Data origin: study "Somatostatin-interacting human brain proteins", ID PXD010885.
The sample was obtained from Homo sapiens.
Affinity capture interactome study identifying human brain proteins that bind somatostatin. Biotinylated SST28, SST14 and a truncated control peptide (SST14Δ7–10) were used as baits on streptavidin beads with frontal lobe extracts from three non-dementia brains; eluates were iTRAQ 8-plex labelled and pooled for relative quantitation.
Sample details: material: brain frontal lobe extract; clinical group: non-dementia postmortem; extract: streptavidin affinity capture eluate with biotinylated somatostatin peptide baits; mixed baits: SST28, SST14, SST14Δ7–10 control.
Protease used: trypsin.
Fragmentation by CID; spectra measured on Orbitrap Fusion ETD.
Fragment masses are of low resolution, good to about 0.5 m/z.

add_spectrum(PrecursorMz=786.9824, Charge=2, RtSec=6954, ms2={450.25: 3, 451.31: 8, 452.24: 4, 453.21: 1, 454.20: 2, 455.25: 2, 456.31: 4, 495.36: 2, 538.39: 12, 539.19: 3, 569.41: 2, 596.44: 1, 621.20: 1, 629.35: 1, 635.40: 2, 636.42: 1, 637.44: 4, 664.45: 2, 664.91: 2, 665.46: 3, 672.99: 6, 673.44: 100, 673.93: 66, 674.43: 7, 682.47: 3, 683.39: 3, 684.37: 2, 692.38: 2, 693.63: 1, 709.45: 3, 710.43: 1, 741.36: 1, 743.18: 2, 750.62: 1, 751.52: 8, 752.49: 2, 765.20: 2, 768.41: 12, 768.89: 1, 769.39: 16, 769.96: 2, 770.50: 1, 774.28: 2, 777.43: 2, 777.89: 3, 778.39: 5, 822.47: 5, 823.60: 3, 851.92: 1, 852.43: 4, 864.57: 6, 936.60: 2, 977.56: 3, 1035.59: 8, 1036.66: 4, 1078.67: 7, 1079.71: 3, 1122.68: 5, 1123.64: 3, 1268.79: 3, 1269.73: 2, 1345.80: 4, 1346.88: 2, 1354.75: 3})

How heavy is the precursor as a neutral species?
Taking the proton mass 1.00728 off the m/z and then multiplying by 2 gives 1571.950 Da.

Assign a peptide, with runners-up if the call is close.
NIPGITLLNVSK[+304.2054], 99%

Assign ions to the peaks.
451.31 -> y1 | 538.39 -> y2 | 637.44 -> y3 | 751.52 -> y4 | 864.57 -> y5 | 977.56 -> y6 | 1078.67 -> y7 | 1345.80 -> y10 | 673.44 -> y10(2+) | 495.36 -> b5 | 709.45 -> b7 | 822.47 -> b8 | 936.60 -> b9 | 1035.59 -> b10 | 1122.68 -> b11 | 539.19 -> y2 M+1 | 710.43 -> b7 M+1 | 752.49 -> y4 M+1 | 823.60 -> b8 M+1 | 1036.66 -> b10 M+1 | 1079.71 -> y7 M+1 | 1123.64 -> b11 M+1 | 1346.88 -> y10 M+1

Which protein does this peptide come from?
Large ribosomal subunit protein uL4 (RPL4, P36578), residues 223 to 234.

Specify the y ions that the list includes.
y1, y2, y3, y4, y5, y6, y7 and y10.